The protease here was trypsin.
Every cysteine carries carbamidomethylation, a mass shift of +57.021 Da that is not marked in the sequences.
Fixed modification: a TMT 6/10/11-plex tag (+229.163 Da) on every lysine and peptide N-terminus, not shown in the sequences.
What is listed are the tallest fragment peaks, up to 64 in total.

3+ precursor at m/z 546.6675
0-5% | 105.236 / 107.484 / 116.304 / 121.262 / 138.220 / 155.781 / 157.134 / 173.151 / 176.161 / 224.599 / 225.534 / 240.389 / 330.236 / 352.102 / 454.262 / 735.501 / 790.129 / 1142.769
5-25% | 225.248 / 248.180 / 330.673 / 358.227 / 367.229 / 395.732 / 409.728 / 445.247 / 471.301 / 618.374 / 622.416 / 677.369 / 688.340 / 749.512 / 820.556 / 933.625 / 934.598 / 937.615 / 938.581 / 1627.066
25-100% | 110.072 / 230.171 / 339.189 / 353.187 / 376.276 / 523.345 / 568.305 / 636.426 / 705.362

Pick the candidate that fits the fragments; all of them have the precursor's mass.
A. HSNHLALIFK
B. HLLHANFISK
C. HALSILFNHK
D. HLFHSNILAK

Which one? A, HSNHLALIFK. The b and y ion matches total 13 for A, 2 for B, 2 for C and 2 for D.

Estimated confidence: 99%
Annotated peaks: 110.072 immonium H | 230.171 tag ion | 353.187 b4^2+ | 367.229 b1 | 376.276 y1 | 409.728 b5^2+ | 445.247 b6^2+ | 454.262 b2 | 523.345 y2 | 568.305 b3 | 636.426 y3 | 677.369 a4 | 688.340 b4-17 | 705.362 b4 | 749.512 y4 | 820.556 y5 | 933.625 y6